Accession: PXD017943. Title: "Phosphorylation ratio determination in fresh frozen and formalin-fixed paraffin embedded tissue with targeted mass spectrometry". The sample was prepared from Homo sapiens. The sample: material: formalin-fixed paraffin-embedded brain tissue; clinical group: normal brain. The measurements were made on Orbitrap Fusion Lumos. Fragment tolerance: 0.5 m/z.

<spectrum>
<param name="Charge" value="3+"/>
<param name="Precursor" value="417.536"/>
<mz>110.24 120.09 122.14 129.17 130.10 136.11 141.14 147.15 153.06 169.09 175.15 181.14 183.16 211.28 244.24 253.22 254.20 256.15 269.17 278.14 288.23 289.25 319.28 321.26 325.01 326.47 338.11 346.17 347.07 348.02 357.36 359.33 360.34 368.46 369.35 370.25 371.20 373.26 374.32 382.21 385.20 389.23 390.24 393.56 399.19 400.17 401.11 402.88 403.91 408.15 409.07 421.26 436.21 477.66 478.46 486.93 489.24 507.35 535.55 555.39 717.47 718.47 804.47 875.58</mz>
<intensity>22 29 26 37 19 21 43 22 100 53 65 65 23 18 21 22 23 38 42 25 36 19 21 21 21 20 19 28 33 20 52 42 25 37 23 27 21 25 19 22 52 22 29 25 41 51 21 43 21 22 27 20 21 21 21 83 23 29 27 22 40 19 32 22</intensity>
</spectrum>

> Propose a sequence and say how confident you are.
T(ph)PPASPLHTHI (99%)

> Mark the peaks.
imm H	110.24
b2-H3PO4	181.14
y4++	254.20
y2	269.17
b3-H3PO4	278.14
y10+++	357.36
y6++	359.33
y3	370.25
p-H3PO4+++	385.20
y7++	402.88
y9++	486.93
y4	507.35
y10++	535.55
y6	717.47
y6 M+1	718.47
y7	804.47
y8	875.58